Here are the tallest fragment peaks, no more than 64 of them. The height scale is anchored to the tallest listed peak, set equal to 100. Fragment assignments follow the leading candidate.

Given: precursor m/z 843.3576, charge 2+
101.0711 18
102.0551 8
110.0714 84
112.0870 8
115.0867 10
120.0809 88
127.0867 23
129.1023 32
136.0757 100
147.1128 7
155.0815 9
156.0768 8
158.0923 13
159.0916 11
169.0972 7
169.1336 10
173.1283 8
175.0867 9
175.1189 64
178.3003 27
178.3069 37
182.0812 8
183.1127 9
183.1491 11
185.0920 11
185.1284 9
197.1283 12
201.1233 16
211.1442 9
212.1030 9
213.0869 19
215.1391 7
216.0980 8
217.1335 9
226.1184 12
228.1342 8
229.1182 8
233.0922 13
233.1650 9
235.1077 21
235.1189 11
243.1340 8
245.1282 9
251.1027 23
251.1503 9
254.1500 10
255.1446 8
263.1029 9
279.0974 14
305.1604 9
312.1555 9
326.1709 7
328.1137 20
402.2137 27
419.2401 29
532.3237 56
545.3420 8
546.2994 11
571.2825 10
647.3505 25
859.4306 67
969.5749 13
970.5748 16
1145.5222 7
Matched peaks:
* 175.1189 = y1
* 419.2401 = y3
* 532.3237 = y4
* 647.3505 = y5
* 859.4306 = y7
* 1145.5222 = y10
* 279.0974 = b2
* 158.0923 = y1-NH3
* 305.1604 = y2-NH3
* 402.2137 = y3-NH3
* 251.1027 = a2
* 183.1491 = int LP-CO
* 185.0920 = int DP-CO
* 201.1233 = int DL-CO
* 211.1442 = int LP
* 213.0869 = int DP
* 217.1335 = int PF-CO
* 229.1182 = int DL
* 235.1077 = int DF-CO
* 245.1282 = int PF
* 263.1029 = int DF
* 326.1709 = int DLP
* 328.1137 = int DPD
* 112.0870 = imm. R-NH3
* 120.0809 = imm. F
* 136.0757 = imm. Y
Proposed peptide: YDFDGNDPDDLPFR
Posterior probability: 99%
Modified residues: none | Chemical formula: C75H100N18O27 | Theoretical neutral mass: 1684.7005 Da | Intensity explained: 56% | Protein match: Adapter molecule Crk (O3P69_009618, A0AAW0SWB9) | Organism: Scylla paramamosain | Neutral mass: 1684.701 Da

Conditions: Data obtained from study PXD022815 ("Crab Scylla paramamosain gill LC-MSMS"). Sampled organism(s): Scylla paramamosain. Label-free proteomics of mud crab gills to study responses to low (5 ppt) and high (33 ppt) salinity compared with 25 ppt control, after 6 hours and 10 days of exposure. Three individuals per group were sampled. Proteins were cut into peptides with trypsin. Precursors were fragmented using HCD; instrument: Orbitrap Fusion Lumos.